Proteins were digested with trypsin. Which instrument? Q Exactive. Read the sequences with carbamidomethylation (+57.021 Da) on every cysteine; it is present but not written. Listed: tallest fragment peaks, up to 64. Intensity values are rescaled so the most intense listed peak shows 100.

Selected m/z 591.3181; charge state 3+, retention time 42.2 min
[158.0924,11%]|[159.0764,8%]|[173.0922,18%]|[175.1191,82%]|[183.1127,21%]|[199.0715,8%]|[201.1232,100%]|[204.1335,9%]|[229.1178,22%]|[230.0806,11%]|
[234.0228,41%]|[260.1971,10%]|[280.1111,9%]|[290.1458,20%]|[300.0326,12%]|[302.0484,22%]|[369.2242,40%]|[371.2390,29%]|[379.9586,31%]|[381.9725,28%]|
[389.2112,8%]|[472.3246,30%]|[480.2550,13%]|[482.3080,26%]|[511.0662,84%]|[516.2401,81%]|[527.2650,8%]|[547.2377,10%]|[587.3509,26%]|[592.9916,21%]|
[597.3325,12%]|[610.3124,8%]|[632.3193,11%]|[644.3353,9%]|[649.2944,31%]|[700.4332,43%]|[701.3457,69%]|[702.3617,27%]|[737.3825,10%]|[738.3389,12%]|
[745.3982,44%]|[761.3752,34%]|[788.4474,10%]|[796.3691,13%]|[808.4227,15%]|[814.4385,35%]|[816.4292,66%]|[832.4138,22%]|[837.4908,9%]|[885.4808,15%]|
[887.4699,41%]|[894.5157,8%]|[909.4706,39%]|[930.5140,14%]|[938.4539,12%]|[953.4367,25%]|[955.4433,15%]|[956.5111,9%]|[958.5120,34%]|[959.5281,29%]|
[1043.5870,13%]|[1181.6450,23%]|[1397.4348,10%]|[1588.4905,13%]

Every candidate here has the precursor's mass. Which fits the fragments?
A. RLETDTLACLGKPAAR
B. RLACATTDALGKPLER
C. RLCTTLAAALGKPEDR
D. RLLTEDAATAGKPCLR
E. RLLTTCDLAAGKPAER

Choice C (RLCTTLAAALGKPEDR).

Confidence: very strong
Fragment annotation: 175.1191 = y1+; 516.2401 = y4+; 701.3457 = y6+; 816.4292 = b7+; 745.3982 = b6+; 887.4699 = b8+; 814.4385 = y7+; 958.5120 = b9+; 290.1458 = y2+; 885.4808 = y8+; 808.4227 = y15++; 930.5140 = a9+; 632.3193 = b5+; 158.0924 = y1-NH3+; 788.4474 = a7+; 956.5111 = y9+; 644.3353 = y5+